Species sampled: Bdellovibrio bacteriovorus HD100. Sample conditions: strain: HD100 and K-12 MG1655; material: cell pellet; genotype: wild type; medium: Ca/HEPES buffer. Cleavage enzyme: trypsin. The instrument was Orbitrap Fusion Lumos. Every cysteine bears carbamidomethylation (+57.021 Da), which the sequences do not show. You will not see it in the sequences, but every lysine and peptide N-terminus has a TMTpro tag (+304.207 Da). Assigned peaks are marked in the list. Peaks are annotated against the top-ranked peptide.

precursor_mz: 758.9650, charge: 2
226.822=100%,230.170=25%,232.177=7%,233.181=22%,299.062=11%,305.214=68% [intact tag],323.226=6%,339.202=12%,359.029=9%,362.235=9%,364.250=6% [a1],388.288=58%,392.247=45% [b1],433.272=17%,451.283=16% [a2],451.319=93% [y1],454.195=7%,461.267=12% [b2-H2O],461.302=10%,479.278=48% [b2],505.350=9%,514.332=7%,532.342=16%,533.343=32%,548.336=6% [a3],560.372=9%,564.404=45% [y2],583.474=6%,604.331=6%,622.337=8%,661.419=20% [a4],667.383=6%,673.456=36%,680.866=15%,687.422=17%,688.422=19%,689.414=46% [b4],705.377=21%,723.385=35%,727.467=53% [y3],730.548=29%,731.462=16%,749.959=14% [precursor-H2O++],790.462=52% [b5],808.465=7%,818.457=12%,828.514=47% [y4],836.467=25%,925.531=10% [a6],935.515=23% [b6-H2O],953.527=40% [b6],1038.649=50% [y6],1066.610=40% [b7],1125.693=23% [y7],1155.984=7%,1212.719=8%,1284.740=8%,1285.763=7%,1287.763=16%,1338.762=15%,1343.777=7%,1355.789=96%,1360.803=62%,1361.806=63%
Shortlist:
* SSPITYLK | confident
Modified residues: only the fixed ones
Calculated mass: 1515.9158 Da
Precursor mass error: -0.2 ppm
Share of listed intensity explained: 45%
Observed mass: 1515.915 Da